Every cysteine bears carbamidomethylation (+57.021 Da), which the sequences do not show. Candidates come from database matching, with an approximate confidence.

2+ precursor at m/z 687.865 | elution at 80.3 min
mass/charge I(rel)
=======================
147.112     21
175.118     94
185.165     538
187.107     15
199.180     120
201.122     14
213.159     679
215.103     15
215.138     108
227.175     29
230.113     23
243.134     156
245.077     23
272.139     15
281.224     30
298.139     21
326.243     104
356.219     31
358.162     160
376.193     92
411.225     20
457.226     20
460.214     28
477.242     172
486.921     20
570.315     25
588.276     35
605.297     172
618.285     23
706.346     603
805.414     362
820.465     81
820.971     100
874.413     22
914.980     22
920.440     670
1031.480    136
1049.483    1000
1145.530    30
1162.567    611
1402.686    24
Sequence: VLIEDVTQTSNR
Assignment confidence: very strong
Elemental formula: C57H99N17O22; Theoretical neutral mass: 1373.7151 Da; Matched intensity: 94%; Bonds covered: 9 of 11; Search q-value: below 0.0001; From protein: Sensory/regulatory protein RpfC (hik, Q6MJD1); Protein's organism: Bdellovibrio bacteriovorus; Order taken from the database: V1-L2, S10-N11
Identified fragments: y1 175.12, a2 185.17, int. DV-CO 187.11, int. LI-CO 199.18, int. VT 201.12, b2 213.16, int. DV 215.10, int. IE-CO 215.14, int. LI 227.18, int. TQ 230.11, int. IE 243.13, int. ED 245.08, b3 326.24, int. LIE 356.22, int. IED 358.16, y3 376.19, int. IEDV 457.23, y4-NH3 460.21, y4 477.24, b5 570.32, y5-NH3 588.28, y5 605.30, y6 706.35, y7 805.41, y8 920.44, y9-H2O 1031.48, y9 1049.48, y10-NH3 1145.53, y10 1162.57

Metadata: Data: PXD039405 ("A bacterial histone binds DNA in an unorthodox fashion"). Conditions of this sample: organism: Bdellovibrio bacteriovorus; material: cells; extract: whole cell extract; method: Q Exactive, HCD, 120 min gradient. Proteolysis: trypsin. The spectra were recorded with HCD fragmentation.